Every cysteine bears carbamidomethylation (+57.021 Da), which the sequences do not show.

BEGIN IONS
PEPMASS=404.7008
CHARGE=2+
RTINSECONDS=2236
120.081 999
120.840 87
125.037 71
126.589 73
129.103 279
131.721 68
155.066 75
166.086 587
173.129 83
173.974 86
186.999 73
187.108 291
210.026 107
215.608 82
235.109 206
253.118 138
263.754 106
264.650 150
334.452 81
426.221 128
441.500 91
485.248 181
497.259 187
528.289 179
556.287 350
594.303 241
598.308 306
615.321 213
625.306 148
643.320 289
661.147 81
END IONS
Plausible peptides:
  DVRNASF: 99%
Molecular formula: C34H53N11O12
Monoisotopic mass: 807.3875 Da
Mass error: -0.6 ppm
Cleavages seen: 4 of 6
From protein: Protein virilizer (LOC113498227, A0A7E5W057)
Protein's organism: Trichoplusia ni
Ion assignments: 120.081 is Imm-F; 166.086 is y1; 556.287 is b5; 187.108 is a2; 643.320 is b6; 594.303 is y5; 615.321 is a6; 235.109 is y2-H2O; 485.248 is b4; 528.289 is a5; 625.306 is b6-H2O; 253.118 is y2

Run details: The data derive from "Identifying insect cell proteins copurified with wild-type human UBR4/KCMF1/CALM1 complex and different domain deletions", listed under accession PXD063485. Sample species: Trichoplusia ni. Sample conditions: strain: High Five cells; material: purified recombinant human UBR4/KCMF1/CALM1 complex with copurified insect proteins; extract: HisTrap affinity and size-exclusion purification. Protein cleavage by Asp-N. Note that the data were acquired on Orbitrap Exploris 480 with HCD fragmentation.